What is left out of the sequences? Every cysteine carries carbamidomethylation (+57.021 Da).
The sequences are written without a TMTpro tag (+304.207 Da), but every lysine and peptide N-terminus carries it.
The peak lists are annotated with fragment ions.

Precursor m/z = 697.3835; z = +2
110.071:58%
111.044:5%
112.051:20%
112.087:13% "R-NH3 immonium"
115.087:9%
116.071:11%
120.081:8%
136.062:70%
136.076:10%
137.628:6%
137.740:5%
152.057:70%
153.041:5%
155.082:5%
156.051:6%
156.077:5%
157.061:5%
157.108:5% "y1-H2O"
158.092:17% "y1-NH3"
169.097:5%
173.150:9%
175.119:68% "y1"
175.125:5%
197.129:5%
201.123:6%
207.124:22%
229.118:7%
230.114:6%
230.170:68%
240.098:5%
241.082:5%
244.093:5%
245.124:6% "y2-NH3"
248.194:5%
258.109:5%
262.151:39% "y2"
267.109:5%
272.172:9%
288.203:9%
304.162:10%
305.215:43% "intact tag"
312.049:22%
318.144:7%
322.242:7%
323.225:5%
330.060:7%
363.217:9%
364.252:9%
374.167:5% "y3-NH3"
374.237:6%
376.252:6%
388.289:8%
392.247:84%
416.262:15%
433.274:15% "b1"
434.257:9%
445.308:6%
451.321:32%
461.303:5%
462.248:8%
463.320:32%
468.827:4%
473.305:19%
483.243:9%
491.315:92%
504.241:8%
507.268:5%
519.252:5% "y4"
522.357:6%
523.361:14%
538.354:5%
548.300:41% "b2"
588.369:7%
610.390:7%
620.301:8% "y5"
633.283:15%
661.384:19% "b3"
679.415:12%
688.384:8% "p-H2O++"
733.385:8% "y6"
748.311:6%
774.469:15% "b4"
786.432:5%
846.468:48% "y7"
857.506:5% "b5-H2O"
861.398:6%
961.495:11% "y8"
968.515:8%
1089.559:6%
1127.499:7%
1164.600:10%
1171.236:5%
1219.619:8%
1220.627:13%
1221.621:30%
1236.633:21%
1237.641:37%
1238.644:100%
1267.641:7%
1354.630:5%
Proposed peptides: {"QDILTQESR": 0.99}
Modified residues: only the fixed ones
Molecular formula: C52[13C]7H101N15[15N]2O21
Mass error: -0.6 ppm
Explained intensity: 23%
Bonds covered: 7 of 8
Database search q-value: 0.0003
Organism: Homo sapiens
Observed mass: 1392.752 Da
Residues the ladder does not order: Q6-E7

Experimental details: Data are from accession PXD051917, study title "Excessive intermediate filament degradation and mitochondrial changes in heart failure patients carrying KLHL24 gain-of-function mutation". Sample origin: Homo sapiens. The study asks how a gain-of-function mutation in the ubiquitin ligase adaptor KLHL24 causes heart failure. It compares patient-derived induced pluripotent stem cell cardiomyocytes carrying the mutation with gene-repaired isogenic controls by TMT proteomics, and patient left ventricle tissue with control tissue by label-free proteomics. Cardiomyocytes were lysed in SDS, reduced, alkylated, digested with trypsin, labelled with TMTpro, pooled and split into 20 high-pH fractions. FFPE heart tissue was digested label-free. Both were run on nanoLC C18 with Orbitrap Exploris 480 DDA. The protein sample was treated with trypsin for digestion. These are HCD spectra acquired on Orbitrap Exploris 480.